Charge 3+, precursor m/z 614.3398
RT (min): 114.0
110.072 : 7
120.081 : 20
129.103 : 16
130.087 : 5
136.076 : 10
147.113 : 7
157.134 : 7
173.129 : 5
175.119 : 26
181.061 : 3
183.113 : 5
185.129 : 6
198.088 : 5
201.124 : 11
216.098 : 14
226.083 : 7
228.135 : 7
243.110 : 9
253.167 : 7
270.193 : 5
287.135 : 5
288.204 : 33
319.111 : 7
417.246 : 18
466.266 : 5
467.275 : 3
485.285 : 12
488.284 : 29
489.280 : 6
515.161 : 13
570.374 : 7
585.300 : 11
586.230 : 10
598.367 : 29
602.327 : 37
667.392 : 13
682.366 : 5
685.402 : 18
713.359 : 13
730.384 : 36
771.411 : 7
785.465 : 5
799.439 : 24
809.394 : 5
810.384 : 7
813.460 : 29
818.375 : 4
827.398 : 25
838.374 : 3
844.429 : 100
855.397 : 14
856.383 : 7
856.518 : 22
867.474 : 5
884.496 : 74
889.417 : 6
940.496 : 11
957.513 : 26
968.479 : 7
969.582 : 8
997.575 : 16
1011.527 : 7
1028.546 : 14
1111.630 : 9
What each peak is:
- y1, 175.119
- y2, 288.204
- y3, 417.246
- y4, 488.284
- y5, 602.327
- y6, 730.384
- y7, 844.429
- y8, 957.513
- y9, 1028.546
- b2, 270.193
- b4, 485.285
- b5, 598.367
- b6, 685.402
- b7, 813.460
- b8, 884.496
- b9, 997.575
- b10, 1111.630
- y5-NH3, 585.300
- y6-NH3, 713.359
- y7-NH3, 827.398
- y9-NH3, 1011.527
- b2-NH3, 253.167
- b4-H2O, 467.275
- b6-H2O, 667.392
- b8-NH3, 867.474
- a5, 570.374
- a7, 785.465
- a9, 969.582
- internal AL-CO, 157.134
- internal SL-CO, 173.129
- internal SL-H2O, 183.113
- internal AL, 185.129
- internal QS-H2O, 198.088
- internal SL, 201.124
- internal QS, 216.098
- internal LN, 228.135
- internal NQ, 243.110
- internal SQA, 287.135
Best candidate: LRQSLSQALNQNAELR, 99%
PTMs: none | Formula: C76H133N27O26 | Calculated mass: 1839.9915 Da | Error: +3.3 ppm | Intensity explained: 74% | Bond coverage: 13 of 15 | Protein: Oxysterol-binding protein-related protein 6 (OSBPL6, Q9BZF3) | Protein positions: 423-438 | Observed mass: 1839.998 Da

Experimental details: Taxonomy: Homo sapiens. Experimental condition: strain: HEK293T; material: cells; method: Q Exactive, data-dependent MS/MS. Cleaved with trypsin. Ion dissociation was performed by HCD.